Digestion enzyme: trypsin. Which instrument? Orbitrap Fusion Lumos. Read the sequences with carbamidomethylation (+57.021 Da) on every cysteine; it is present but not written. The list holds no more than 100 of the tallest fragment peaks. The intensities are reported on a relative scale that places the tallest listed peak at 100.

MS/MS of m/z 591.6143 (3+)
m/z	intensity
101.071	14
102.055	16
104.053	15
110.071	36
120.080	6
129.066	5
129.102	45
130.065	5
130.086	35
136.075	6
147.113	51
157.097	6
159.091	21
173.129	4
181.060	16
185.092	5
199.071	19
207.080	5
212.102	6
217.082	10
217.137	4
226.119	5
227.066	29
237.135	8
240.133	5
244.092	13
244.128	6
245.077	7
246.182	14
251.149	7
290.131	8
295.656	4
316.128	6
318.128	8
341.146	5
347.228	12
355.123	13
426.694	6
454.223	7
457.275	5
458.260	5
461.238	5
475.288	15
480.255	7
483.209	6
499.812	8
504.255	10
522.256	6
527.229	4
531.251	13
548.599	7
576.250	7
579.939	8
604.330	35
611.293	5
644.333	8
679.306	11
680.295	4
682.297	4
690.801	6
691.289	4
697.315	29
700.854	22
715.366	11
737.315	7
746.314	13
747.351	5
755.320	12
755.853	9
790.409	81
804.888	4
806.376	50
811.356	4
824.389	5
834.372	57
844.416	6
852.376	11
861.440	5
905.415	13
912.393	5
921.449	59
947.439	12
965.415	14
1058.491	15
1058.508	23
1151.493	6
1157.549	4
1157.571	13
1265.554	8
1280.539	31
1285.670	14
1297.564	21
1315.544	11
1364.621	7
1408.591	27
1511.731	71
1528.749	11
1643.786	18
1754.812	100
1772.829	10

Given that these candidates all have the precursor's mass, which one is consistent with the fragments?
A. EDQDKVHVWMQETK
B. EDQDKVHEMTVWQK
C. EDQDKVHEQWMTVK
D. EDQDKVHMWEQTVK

EDQDKVHMWEQTVK, candidate D.

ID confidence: very high, 99%
Fragment matches:
* 101.071 = Imm-Q
* 102.055 = a1+
* 104.053 = Imm-M
* 110.071 = Imm-H
* 129.102 = y1-H2O+
* 130.086 = y1-NH3+
* 147.113 = y1+
* 159.091 = Imm-W
* 217.082 = a2+
* 227.066 = b2-H2O+
* 237.135 = int. VH
* 244.092 = int. DQ
* 244.128 = int. DK
* 245.077 = b2+
* 246.182 = y2+
* 290.131 = int. MW-CO
* 316.128 = int. WE
* 318.128 = int. MW
* 347.228 = y3+
* 355.123 = b3-H2O+
* 426.694 = b7++
* 457.275 = y4-H2O+
* 458.260 = y4-NH3+
* 475.288 = y4+
* 480.255 = int. DKVH
* 483.209 = b8-H2O++
* 548.599 = y13+++
* 576.250 = b9-H2O++
* 604.330 = y5+
* 697.315 = b6-H2O+
* 700.854 = y11++
* 755.320 = b12-H2O++
* 790.409 = y6+
* 824.389 = a7+
* 834.372 = b7-H2O+
* 852.376 = b7+
* 921.449 = y7+
* 965.415 = b8-H2O+
* 1058.508 = y8+
* 1151.493 = b9-H2O+
* 1157.571 = y9+
* 1280.539 = b10-H2O+
* 1285.670 = y10+
* 1408.591 = b11-H2O+
* 1511.731 = y12-NH3+
* 1528.749 = y12+
* 1643.786 = y13+
* 1772.829 = prec+